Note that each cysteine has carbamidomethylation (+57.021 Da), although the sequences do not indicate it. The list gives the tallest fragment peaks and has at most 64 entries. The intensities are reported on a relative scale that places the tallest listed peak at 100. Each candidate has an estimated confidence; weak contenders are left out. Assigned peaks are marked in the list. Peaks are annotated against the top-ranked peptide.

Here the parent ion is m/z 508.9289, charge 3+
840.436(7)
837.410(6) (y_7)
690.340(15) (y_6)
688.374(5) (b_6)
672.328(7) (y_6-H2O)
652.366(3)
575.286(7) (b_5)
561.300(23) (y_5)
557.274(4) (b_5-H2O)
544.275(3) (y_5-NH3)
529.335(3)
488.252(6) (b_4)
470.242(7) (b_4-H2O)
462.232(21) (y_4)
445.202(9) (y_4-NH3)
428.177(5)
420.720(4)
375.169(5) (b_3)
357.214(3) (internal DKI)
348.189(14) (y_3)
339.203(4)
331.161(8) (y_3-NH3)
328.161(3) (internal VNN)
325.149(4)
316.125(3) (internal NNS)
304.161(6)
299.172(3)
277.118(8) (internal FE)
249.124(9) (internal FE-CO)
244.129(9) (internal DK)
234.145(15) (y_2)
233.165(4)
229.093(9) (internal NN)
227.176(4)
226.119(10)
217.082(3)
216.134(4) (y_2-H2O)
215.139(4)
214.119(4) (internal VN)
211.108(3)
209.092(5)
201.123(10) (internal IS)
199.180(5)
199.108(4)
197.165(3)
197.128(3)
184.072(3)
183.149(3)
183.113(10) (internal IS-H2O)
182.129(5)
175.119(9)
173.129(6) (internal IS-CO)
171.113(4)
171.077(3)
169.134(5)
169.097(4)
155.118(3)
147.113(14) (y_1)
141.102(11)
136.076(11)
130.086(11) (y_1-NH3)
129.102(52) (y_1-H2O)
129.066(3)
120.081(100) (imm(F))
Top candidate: MDKISLFEVNNSK
Probability correct: 0.99
Mods: none; Chemical formula: C66H109N17O22S; Matched intensity: 73%; From protein: N-acetyltransferase domain-containing protein (TDE_1481, Q73MM7); Position in protein: 1-13; Precursor neutral mass: 1523.765 Da; Order not fixed by the main ion series: M1-K3

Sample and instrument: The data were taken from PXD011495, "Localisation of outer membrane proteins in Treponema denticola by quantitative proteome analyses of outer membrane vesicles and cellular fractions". The sample analysed here came from Treponema denticola ATCC 35405. Experimental condition: strain: ATCC 35405. Protein digestion was performed with trypsin. Which instrument? Q Exactive.